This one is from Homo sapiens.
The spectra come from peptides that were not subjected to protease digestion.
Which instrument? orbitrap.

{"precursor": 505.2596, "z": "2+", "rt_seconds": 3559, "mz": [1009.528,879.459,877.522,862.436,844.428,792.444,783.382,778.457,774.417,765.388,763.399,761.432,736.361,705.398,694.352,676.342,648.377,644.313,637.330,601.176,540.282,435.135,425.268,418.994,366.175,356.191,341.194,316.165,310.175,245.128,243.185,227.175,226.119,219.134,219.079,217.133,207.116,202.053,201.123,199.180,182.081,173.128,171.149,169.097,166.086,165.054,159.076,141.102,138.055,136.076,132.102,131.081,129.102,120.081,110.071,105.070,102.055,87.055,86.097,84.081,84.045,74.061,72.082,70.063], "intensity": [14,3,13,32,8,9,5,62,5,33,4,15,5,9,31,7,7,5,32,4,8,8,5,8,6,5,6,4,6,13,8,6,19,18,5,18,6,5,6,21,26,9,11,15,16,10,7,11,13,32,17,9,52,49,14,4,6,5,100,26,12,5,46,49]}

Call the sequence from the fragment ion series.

Charge 2+ and m/z 505.2596 put the neutral mass of the precursor at 1008.505 Da.

y ladder, starting at 19.018 for water plus a proton, read from the C-terminus:
y1 132.102: +113.084 = L/I
y2 219.134: +87.032 = S
y3 356.191: +137.057 = H
y5 540.282: +184.091 = possibly P + S
y6 637.330: +97.048 = P
y7 694.352: +57.022 = G
y8 765.388: +71.036 = A
y9 862.436: +97.048 = P
The last y ion falls 147.08 short of MH+, which corresponds to F

Stepping through the b ions from the N-terminus, beginning from a proton (1.007):
b2 245.128: +244.121 = possibly F + P, or L/I + M
b3 316.165: +71.037 = A

Putting the steps together: FPAGP{184.091}HSL. This is not a full sequence. Read L as L or I.

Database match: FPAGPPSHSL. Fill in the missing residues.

PS accounts for the 184.091 gap (calc. 184.085).
Whole peptide: calculated 1008.503 Da, measured 1008.505.

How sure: very high, 99%
Labelled peaks:
70.063	immonium P
86.097	immonium L/I
110.071	immonium H
120.081	immonium F
132.102	y1
141.102	int(PA-CO)
169.097	int(PA)
201.123	y2-H2O
217.133	a2
219.134	y2
226.119	int(PAG)
245.128	b2
316.165	b3
356.191	y3
540.282	y5
637.330	y6
676.342	y7-H2O
694.352	y7
765.388	y8
844.428	y9-H2O
862.436	y9